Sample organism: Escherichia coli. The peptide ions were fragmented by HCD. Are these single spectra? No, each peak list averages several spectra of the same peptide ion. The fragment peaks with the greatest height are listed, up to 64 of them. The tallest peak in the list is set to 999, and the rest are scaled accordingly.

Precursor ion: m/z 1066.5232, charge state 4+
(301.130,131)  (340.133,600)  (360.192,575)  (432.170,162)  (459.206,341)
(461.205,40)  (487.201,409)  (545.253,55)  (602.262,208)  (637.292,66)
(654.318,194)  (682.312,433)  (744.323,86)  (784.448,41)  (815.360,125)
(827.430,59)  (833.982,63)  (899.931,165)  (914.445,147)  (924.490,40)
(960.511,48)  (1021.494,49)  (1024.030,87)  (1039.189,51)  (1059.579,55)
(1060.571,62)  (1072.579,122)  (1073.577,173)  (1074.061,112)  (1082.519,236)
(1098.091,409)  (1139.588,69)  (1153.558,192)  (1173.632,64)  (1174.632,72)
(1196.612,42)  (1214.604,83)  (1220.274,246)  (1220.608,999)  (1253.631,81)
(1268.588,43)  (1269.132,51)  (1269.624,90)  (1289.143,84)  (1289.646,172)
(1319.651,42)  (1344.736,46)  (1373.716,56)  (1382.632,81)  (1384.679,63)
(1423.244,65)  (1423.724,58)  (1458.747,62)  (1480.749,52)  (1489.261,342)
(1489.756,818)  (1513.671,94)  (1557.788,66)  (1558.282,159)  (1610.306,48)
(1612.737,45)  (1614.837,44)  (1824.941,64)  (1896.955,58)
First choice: WNMLHPLETPRVPYIAQVMNDAPAVASTDYM[Oxidation]KLFAEQ
Confidence: very likely
Mods: oxidation on M31
Molecular formula: C192H292N48O56S3
Calculated monoisotopic mass: 4262.0639 Da
Source protein: Pyruvate dehydrogenase E1 component (aceE, P0AFG8)
Location: 775-811
Organism: Escherichia coli
Assignments: 301.13 = b2, 432.17 = b3, 545.25 = b4, 654.32 = a5, 682.31 = b5, 924.49 = b15++, 1021.49 = b8, 1024.03 = b17++, 1073.58 = b18++, 1074.06 = b18++ isotope, 1253.63 = b21++, 1289.14 = b22++, 1289.65 = b22++ isotope